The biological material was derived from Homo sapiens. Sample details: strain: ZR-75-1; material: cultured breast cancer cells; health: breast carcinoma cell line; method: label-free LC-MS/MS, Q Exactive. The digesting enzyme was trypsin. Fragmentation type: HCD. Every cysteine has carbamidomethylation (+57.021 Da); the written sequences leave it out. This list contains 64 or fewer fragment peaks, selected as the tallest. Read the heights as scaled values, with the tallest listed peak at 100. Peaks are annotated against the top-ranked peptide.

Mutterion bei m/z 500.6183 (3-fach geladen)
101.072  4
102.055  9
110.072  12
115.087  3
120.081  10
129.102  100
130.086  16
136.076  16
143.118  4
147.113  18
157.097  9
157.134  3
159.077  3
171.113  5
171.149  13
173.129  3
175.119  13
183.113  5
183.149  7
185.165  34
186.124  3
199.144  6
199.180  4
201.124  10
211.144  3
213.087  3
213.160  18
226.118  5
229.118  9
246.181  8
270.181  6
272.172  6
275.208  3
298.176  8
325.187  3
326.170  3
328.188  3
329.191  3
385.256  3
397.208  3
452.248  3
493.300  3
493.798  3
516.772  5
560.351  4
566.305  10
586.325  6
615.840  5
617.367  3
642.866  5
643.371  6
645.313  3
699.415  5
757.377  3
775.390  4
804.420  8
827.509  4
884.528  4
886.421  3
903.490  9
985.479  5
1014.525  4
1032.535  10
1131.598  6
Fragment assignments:
147.113	y1+
275.208	y2+
560.351	y4+
804.420	y6+
903.490	y7+
452.248	y7++
1032.535	y8+
516.772	y8++
1131.598	y9+
566.305	y9++
615.840	y10++
157.097	b2+
270.181	b3+
130.086	y1-NH3+
329.191	y5-H2O++
1014.525	y8-H2O+
129.102	a2+
171.149	int(VV-CO)
185.165	int(VI-CO)
199.144	int(VV)
201.124	int(VE-CO)
213.160	int(VI)
229.118	int(VE)
328.188	int(VVE)
102.055	E immonium
Likeliest peptide: GVIVVEVEDREKK
Reliability: very high
Modifications: none
Precursor mass error: -1.6 ppm
Source protein: Translational activator of cytochrome c oxidase 1 (TACO1, Q9BSH4)